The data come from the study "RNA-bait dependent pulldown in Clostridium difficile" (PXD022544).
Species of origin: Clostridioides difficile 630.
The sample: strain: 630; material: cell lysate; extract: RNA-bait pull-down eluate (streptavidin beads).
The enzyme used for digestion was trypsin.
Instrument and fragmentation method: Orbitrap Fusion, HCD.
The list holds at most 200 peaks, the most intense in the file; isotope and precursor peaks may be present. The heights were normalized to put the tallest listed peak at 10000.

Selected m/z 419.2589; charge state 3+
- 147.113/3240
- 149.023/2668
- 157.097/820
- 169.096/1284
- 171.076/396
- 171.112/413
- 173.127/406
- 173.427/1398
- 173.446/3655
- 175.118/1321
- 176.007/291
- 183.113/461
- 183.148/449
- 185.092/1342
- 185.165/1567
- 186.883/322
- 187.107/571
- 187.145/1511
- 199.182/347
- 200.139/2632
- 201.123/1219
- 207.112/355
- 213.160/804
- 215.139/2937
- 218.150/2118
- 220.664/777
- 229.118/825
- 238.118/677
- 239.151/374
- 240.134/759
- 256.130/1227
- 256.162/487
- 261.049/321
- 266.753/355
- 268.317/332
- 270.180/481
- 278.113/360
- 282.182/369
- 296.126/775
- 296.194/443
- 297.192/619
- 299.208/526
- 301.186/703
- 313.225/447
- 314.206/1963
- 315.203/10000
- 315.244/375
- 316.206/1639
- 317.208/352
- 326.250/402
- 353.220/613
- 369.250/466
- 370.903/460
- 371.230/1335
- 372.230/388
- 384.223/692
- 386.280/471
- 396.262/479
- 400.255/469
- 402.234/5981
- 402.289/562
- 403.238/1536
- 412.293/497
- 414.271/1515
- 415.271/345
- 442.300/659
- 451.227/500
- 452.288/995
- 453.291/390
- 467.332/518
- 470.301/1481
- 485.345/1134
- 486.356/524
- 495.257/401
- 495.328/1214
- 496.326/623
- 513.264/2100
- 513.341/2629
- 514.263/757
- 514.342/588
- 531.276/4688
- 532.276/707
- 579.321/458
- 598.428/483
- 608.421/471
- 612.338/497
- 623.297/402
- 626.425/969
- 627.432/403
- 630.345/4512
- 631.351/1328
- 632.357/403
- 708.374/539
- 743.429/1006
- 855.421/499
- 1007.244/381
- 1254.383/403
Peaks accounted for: 147.11 is y1, 157.10 is SP-CO internal, 169.10 is PA internal, 183.11 is b2-NH3, 185.09 is SP internal, 185.17 is LV-CO internal, 187.15 is TL-CO internal, 200.14 is b2, 201.12 is y2-NH3, 213.16 is LV internal, 215.14 is TL internal, 218.15 is y2, 229.12 is VE internal, 238.12 is SPA-H2O internal, 256.13 is SPA internal, 296.19 is TLV-H2O internal, 297.19 is y3-H2O, 301.19 is b3, 314.21 is TLV internal, 315.20 is y3, 316.21 is y3 isotope, 317.21 is y3 2nd isotope, 384.22 is y4-H2O, 396.26 is b4-H2O, 402.23 is y4, 403.24 is y4 isotope, 414.27 is b4, 415.27 is b4 isotope, 442.30 is KTLV internal, 485.35 is a5, 495.33 is b5-H2O, 513.26 is y5-H2O, 513.34 is b5, 514.26 is y5-H2O isotope, 514.34 is b5 isotope, 531.28 is y5, 532.28 is y5 isotope, 598.43 is a6, 612.34 is y6-H2O, 626.43 is b6, 627.43 is b6 isotope, 630.35 is y6, 631.35 is y6 isotope, 632.36 is y6 2nd isotope, 743.43 is y7
Rank 1: AKTLVIVESPAK
ID confidence: 99%
Modifications: none | Chemical formula: C57H102N14O17 | Error: +0.1 ppm | Matched intensity: 68% | Backbone bonds with an ion: 10 of 11 | Protein: DNA topoisomerase 1 (topA, Q18BD6) | Organism: Clostridioides difficile | Observed mass: 1254.755 Da | Order taken from the database: A1-K2